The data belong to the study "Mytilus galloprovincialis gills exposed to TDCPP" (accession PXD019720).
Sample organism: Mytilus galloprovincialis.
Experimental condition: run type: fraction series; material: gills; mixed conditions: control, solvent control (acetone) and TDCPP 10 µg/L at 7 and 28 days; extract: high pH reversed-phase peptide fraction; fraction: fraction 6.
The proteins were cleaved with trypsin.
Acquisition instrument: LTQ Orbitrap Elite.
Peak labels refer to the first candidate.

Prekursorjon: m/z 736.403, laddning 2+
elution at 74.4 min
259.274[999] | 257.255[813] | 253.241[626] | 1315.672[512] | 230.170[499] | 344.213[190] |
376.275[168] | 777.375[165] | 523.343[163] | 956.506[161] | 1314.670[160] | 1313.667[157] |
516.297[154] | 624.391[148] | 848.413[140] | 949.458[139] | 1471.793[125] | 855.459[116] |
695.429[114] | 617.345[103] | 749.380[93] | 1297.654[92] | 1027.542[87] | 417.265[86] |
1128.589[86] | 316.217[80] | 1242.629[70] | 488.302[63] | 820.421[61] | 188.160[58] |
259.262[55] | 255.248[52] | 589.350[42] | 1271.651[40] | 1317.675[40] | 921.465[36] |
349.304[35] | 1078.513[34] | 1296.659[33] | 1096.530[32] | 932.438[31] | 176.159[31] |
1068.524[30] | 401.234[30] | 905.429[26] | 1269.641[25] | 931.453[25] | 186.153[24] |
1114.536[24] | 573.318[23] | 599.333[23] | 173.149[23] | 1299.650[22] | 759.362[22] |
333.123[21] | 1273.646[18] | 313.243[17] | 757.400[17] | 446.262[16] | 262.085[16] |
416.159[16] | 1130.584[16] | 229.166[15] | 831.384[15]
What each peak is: y1 376.275 | y2 523.343 | y3 624.391 | y4 695.429 | y5 855.459 | y6 956.506 | y7 1027.542 | y8 1128.589 | b1 344.213 | b3 516.297 | b4 617.345 | b5 777.375 | b6 848.413 | b7 949.458 | b8 1096.530 | b4-H2O 599.333 | b5-H2O 759.362 | b6-NH3 831.384 | b7-H2O 931.453 | b7-NH3 932.438 | b8-H2O 1078.513 | a1 316.217 | a2 417.265 | a3 488.302 | a4 589.350 | a5 749.380 | a6 820.421 | a7 921.465 | parent 1471.793 | ATC[+57.0215] internal 333.123 | intact tag 230.170
Candidate sequences:
  [+229.1629]-NTATC[+57.0215]ATFK[+229.1629]: 0.99
Formula: C58[13C]8H108N14[15N]2O19S
Matched intensity: 44%
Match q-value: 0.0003